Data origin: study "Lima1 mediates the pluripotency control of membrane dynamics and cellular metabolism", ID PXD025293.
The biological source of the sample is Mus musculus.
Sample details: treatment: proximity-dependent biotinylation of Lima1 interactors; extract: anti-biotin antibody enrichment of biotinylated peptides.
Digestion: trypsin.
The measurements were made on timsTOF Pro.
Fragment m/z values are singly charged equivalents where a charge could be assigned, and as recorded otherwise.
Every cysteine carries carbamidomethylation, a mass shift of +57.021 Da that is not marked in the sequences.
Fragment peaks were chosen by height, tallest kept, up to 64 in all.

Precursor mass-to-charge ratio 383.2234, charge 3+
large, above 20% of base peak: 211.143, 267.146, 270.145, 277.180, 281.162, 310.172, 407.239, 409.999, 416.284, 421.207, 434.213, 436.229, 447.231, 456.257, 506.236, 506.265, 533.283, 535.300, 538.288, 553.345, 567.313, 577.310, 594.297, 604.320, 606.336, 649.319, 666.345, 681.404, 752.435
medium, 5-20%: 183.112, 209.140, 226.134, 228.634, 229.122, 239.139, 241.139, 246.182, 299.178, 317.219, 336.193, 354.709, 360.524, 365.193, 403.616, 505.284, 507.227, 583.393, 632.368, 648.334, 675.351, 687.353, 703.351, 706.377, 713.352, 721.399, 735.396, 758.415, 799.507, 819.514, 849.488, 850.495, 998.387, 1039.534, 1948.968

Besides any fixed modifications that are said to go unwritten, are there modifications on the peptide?
The answer is no.

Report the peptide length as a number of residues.
Length: 12 residues.

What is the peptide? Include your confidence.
{"QVAPAGAHVAVK": "very strong"}

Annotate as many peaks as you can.
246.182	y2
277.180	y5++
281.162	b3-H2O
317.219	y3
365.193	int(GAHV)
407.239	int(HVAV)
416.284	y4
434.213	int(PAGAH)
506.265	b6-H2O
533.283	int(PAGAHV)
553.345	y5
577.310	b7-H2O
681.404	y7
752.435	y8
849.488	y9

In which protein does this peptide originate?
Polynucleotide 5'-hydroxyl-kinase NOL9 (Nol9, Q3TZX8), residues 64 to 75.

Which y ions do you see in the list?
y2, y3, y4, y5, y7, y8 and y9.

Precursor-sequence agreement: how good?
The calculated m/z is 383.2243, so the error is -2.2 ppm.

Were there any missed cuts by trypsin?
Zero missed sites.